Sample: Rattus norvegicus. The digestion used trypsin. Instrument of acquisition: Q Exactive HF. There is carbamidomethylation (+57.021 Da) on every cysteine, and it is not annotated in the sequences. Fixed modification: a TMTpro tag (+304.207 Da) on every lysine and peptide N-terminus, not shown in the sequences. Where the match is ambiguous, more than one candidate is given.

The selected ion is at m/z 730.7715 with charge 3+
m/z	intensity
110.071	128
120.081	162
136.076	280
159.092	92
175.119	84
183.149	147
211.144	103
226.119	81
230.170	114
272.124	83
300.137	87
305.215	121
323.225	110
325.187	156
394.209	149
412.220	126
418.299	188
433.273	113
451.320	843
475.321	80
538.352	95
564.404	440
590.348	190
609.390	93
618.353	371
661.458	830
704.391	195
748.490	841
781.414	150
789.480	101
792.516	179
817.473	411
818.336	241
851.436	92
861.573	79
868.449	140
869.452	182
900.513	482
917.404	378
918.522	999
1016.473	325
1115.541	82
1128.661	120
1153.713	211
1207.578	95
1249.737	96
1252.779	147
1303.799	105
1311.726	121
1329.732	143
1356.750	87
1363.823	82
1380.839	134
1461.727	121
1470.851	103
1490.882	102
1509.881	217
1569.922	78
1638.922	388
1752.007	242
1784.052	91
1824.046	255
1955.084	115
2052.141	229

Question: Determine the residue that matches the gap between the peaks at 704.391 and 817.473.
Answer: Observed 113.082, residue mass 113.084, matched to leucine or isoleucine (L/I).

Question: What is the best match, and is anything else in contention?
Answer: GLN[+0.9840]GGITPLNSISPLK [99%]

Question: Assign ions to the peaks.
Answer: int PL-CO at 183.149 | int PL at 211.144 | whole tag at 305.215 | int PLN at 325.187 | int PLNS at 412.220 | y1 at 451.320 | b2 at 475.321 | y2 at 564.404 | b3 at 590.348 | y3 at 661.458 | b5 at 704.391 | y4 at 748.490 | a6 at 789.480 | b6 at 817.473 | y5 at 861.573 | b7-H2O at 900.513 | b7 at 918.522 | b9 at 1128.661 | b11-H2O at 1311.726 | b11 at 1329.732

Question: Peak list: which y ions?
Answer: y1, y2, y3, y4 and y5.